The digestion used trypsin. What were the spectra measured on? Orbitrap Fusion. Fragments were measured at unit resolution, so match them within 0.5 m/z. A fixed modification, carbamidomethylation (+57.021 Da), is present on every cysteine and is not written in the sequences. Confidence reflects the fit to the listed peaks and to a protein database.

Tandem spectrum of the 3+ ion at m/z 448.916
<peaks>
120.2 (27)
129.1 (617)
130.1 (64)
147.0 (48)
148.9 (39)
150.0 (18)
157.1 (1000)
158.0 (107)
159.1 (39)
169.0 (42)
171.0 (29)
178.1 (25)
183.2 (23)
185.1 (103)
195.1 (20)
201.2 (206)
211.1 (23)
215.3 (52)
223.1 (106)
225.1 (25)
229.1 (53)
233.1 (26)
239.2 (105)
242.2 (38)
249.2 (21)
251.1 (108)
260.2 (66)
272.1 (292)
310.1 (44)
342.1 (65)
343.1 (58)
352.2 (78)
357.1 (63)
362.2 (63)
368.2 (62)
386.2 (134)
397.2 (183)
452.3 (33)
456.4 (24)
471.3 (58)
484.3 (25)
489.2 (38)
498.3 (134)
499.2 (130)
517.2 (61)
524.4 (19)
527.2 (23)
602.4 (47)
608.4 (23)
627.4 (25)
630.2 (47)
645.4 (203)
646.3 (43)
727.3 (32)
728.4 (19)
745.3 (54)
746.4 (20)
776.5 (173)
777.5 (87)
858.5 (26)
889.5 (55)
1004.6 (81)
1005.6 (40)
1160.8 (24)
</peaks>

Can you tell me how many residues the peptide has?
Length: 12 residues.

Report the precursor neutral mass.
Neutral mass = 3 × (m/z − 1.00728) = 1343.726 Da.

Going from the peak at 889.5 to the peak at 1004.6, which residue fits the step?
The spacing of 115.1 matches aspartate (D), whose residue mass is 115.0.

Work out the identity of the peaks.
260.2 -> y2 +IK | 397.2 -> y3 +H | 498.3 -> y4 +T | 645.4 -> y5 +F | 776.5 -> y6 +M | 889.5 -> y7 +L | 1004.6 -> y8 +D | 1160.8 -> y10 +GV | 185.1 -> b2 +AI | 456.4 -> b5 +GVD | 129.1 -> y1-H2O | 627.4 -> y5-H2O | 157.1 -> a2 | 120.2 -> imm F | 646.3 -> y5 iso1 | 777.5 -> y6 iso1 | 1005.6 -> y8 iso1

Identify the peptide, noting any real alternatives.
AIGVDLMFTHIK
ID confidence: 99%

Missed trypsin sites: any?
Count: 0.

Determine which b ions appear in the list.
b2 and b5.